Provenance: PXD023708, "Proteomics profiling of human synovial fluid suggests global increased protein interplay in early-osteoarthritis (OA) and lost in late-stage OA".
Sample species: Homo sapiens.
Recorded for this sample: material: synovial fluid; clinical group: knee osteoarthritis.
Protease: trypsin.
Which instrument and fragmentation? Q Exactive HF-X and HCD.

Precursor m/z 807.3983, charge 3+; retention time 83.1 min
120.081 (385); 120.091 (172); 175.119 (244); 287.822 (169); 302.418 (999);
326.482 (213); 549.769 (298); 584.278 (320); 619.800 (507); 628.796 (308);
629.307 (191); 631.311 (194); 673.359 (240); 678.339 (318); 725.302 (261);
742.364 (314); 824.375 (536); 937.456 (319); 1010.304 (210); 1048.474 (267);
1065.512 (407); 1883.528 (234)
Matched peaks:
| m/z | ion |
|---|---|
| 175.119 | y1 |
| 725.302 | y5 |
| 824.375 | y6 |
| 937.456 | y7 |
| 1065.512 | y8 |
| 549.769 | b9++ |
| 678.339 | b12++ |
| 742.364 | b13++ |
| 584.278 | b10-H2O++ |
| 619.800 | b11-H2O++ |
| 120.081 | immonium F |
Best hit: ALSK[+57.0215]HQDFNSAVQLVENFC[+57.0215]R
Confidence in the match: 0.20
Alternatives: ALSKH[+57.0215]QDFNSAVQLVENFC[+57.0215]R, 0.15
Too few site-determining ions to place the modification firmly.
Precursor neutral mass: 2419.173 Da